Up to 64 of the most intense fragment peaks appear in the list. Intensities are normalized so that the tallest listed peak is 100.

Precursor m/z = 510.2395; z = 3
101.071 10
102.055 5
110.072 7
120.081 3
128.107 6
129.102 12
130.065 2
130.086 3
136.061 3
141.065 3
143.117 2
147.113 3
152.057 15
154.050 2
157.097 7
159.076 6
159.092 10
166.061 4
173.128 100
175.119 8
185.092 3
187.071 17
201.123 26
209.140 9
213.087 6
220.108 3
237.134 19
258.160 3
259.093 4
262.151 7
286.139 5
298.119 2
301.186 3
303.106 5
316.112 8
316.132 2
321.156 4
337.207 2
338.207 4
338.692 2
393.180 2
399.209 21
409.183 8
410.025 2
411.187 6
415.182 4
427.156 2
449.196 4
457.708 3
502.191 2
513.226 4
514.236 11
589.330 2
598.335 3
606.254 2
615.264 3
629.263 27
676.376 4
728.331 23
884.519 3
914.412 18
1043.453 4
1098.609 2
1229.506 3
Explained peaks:
a2 173.128
y5 629.263
b2 201.123
y6 728.331
y3 399.209
y7 914.412
int(GE) 187.071
int(VG-CO) 129.102
y4 514.236
imm. W 159.092
int(GEE) 316.112
y1 175.119
imm. H 110.072
y2 262.151
int(VG) 157.097
int(GE-CO) 159.076
int(VGE) 286.139
imm. E 102.055
y8-H2O^2 513.226
y7-NH3^2 449.196
y8 1043.453
int(EE) 259.093
int(VGEE) 415.182
y7^2 457.708
y10^2 615.264
int(EW-H2O) 298.119
y10-H2O^2 606.254
int(EW) 316.132
int(GEEW) 502.191
Best candidate: TVVGEEWVDDHSR
ID confidence: 99%
Monoisotopic mass: 1527.6954 Da; Bond coverage: 10 of 12; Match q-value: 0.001; From protein: Cornulin (CRNN, Q9UBG3); Precursor neutral mass: 1527.697 Da; Residues whose order the peaks leave open: T1-V2, G4-E5

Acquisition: This one is from Homo sapiens. Pilot label-free proteomics of buccal cell lysates comparing patients with schizophrenia and matched healthy control subjects, to find easy-to-collect biomarkers. Buccal swab proteins were profiled by data-dependent nanoLC-MS/MS. Peptides were produced with trypsin as the protease. The measurements used Q Exactive HF-X as the mass spectrometer and HCD for fragmentation.